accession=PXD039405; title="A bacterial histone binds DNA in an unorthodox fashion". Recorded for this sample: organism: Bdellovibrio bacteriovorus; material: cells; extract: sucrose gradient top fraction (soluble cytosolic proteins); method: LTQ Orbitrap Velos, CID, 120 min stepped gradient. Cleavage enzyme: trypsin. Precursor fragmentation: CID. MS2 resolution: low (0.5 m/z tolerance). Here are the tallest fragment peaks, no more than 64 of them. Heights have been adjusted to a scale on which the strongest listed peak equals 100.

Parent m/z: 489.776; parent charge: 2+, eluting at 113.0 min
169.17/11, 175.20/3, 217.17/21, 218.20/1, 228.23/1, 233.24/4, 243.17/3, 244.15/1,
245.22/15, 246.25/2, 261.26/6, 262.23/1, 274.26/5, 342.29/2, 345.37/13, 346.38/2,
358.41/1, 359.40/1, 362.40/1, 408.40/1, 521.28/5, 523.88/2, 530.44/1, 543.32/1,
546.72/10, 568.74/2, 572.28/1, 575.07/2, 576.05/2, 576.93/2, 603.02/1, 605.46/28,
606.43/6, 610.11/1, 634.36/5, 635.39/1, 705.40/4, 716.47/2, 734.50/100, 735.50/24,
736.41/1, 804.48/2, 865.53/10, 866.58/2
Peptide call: IMEFLAVR
Certainty: very strong, 99%
PTMs: none
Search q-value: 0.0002
Precursor neutral mass: 977.537 Da
Stretches of unproven order: none
Ion assignments:
169.17/11 = unknown, 175.20/3 = y1, 217.17/21 = a2, 218.20/1 = unknown, 228.23/1 = unknown, 233.24/4 = unknown, 243.17/3 = unknown, 244.15/1 = unknown,
245.22/15 = b2, 246.25/2 = unknown, 261.26/6 = unknown, 262.23/1 = unknown, 274.26/5 = y2, 342.29/2 = unknown, 345.37/13 = y3, 346.38/2 = unknown,
358.41/1 = unknown, 359.40/1 = unknown, 362.40/1 = unknown, 408.40/1 = unknown, 521.28/5 = b4, 523.88/2 = unknown, 530.44/1 = unknown, 543.32/1 = unknown,
546.72/10 = unknown, 568.74/2 = unknown, 572.28/1 = unknown, 575.07/2 = unknown, 576.05/2 = unknown, 576.93/2 = unknown, 603.02/1 = unknown, 605.46/28 = y5,
606.43/6 = unknown, 610.11/1 = unknown, 634.36/5 = b5, 635.39/1 = b5 M+1, 705.40/4 = b6, 716.47/2 = y6-18, 734.50/100 = y6, 735.50/24 = y6 M+1,
736.41/1 = unknown, 804.48/2 = unknown, 865.53/10 = y7, 866.58/2 = y7 M+1